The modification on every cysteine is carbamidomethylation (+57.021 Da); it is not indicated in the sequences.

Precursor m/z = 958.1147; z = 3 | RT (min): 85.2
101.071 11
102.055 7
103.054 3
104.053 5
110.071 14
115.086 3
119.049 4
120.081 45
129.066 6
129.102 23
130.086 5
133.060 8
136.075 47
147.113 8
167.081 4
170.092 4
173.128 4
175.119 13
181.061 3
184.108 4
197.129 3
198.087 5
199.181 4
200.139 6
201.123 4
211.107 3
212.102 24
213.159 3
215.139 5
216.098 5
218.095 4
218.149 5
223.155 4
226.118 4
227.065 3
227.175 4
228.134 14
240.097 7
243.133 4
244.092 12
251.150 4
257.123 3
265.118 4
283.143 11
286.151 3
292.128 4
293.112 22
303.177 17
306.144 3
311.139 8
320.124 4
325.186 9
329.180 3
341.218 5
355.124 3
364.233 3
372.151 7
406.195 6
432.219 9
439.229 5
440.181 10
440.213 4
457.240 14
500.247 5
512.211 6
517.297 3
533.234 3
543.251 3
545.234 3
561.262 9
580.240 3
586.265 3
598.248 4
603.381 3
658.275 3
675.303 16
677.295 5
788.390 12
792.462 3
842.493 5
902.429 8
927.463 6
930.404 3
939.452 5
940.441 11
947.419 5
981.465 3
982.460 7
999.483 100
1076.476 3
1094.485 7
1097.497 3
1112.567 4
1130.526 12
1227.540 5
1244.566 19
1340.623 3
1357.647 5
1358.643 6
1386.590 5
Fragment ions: 999.48 -> y8 | 136.08 -> immonium Y | 120.08 -> immonium F | 212.10 -> internal PN | 293.11 -> internal YE | 303.18 -> y2 | 675.30 -> y5 | 228.13 -> internal LN | 175.12 -> y1 | 788.39 -> y6 | 244.09 -> internal DQ | 101.07 -> immonium Q | 283.14 -> internal FY-CO | 440.18 -> internal FYE | 325.19 -> internal PNL | 561.26 -> y4 | 432.22 -> y3 | 311.14 -> internal FY | 902.43 -> y7 | 102.06 -> immonium E | 982.46 -> y8-NH3 | 372.15 -> internal DQQ | 1094.49 -> b9 | 200.14 -> internal LN-CO | 406.20 -> internal YEI | 215.14 -> internal EI-CO | 1386.59 -> b11 | 947.42 -> b8 | 198.09 -> internal QS-H2O | 104.05 -> immonium M | 341.22 -> internal ILN | 439.23 -> internal PNLN | 216.10 -> internal QS | 500.25 -> y8++ | 227.18 -> internal IL | 199.18 -> internal IL-CO | 184.11 -> internal PN-CO | 265.12 -> internal YE-CO | 243.13 -> internal EI | 1076.48 -> b9-H2O | 286.15 -> y2-NH3 | 533.23 -> b4 | 543.25 -> y4-H2O | 981.47 -> y8-H2O | 658.28 -> y5-NH3 | 306.14 -> internal SAF | 257.12 -> internal QQ
Leading candidate: FNK[Formyl]DQQSAFYEILNM[Oxidation]PNLNEEQR (prob. 45%); or [Formyl]-FNKDQQSAFYEILNM[Oxidation]PNLNEEQR (prob. 40%)
Positional isomers that this scan does not fully resolve.
From protein: Immunoglobulin G-binding protein A (spa, P38507); Residues: 100-122; Organism: Staphylococcus aureus

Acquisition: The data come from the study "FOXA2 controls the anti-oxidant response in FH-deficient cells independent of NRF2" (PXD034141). The biological material was derived from Mus musculus. Conditions of this sample: strain: Fh1-/- clone 1 cell line; material: cells; genotype: Fh1 knockout; time: 48 hours culture; extract: RIME immunoprecipitation, on-bead tryptic digest. Enzymatic digestion was performed using trypsin. Mass spectrometer Q Exactive HF, fragmentation HCD.